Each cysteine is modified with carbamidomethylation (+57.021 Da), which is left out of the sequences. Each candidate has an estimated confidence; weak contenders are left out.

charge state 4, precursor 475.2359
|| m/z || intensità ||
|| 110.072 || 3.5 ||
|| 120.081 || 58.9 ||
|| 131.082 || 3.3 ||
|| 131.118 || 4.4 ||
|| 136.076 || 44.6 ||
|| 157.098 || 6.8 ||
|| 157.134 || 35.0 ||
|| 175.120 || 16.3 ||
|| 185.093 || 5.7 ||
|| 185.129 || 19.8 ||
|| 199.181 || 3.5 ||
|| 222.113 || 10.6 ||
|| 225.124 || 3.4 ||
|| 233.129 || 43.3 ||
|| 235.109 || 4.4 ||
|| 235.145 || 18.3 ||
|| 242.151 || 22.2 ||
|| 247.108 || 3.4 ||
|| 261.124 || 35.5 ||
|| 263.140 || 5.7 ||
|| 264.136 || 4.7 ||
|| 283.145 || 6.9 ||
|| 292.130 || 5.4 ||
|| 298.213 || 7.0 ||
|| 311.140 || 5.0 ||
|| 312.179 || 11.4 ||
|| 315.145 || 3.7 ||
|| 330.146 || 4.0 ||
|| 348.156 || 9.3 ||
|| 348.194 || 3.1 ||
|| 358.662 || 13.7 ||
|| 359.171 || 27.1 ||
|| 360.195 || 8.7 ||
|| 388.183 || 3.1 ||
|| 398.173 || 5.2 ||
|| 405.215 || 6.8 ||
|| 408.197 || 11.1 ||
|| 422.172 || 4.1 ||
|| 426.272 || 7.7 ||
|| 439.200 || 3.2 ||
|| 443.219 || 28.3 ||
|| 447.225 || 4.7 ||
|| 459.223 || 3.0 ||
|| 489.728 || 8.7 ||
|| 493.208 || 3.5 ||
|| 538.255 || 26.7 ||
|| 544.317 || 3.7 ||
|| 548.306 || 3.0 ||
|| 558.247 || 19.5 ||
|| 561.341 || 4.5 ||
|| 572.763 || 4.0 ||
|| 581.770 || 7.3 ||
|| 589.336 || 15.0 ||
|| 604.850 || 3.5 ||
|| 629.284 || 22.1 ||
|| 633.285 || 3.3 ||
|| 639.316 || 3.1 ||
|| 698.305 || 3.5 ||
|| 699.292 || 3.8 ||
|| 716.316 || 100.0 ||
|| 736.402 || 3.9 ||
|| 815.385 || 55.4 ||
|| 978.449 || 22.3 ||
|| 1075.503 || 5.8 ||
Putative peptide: ALIQYFSPYVSADMHR
Confidence: secure
Mods: none
Formula: C87H128N22O24S
Theoretical neutral mass: 1896.9193 Da
Precursor mass error: -2.5 ppm
Share of listed intensity explained: 95%
Backbone bonds with an ion: 14 of 15
Taxon: Homo sapiens
Precursor neutral mass: 1896.914 Da
Annotation: [(110.072, "immonium H"), (120.081, "immonium F"), (136.076, "immonium Y"), (157.098, "internal SP-CO"), (157.134, "a2"), (175.120, "y1"), (185.093, "internal SP"), (185.129, "b2"), (222.113, "y3^2"), (233.129, "internal PY-CO"), (235.109, "internal FS"), (235.145, "internal YV-CO"), (242.151, "internal IQ"), (261.124, "internal PY"), (263.140, "internal YV"), (264.136, "internal QY-CO"), (283.145, "internal YF-CO"), (292.130, "internal QY"), (298.213, "b3"), (311.140, "internal YF"), (312.179, "y2"), (315.145, "y5^2"), (330.146, "internal SPY-H2O"), (348.156, "internal SPY"), (358.662, "y6^2"), (359.171, "y9^3"), (360.195, "internal PYV"), (388.183, "y10^3"), (398.173, "internal YFS"), (405.215, "internal IQY"), (408.197, "y7^2"), (426.272, "b4"), (439.200, "internal QYF"), (443.219, "y3"), (447.225, "internal SPYV"), (489.728, "y8^2"), (538.255, "y9^2"), (558.247, "y4"), (561.341, "a5"), (572.763, "y10-H2O^2"), (581.770, "y10^2"), (589.336, "b5"), (629.284, "y5"), (633.285, "internal PYVSAD"), (698.305, "y6-H2O"), (699.292, "y6-NH3"), (716.316, "y6"), (736.402, "b6"), (815.385, "y7"), (978.449, "y8"), (1075.503, "y9")]

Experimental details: The sample derives from Homo sapiens. The sample was digested using trypsin. The fragmentation method was HCD.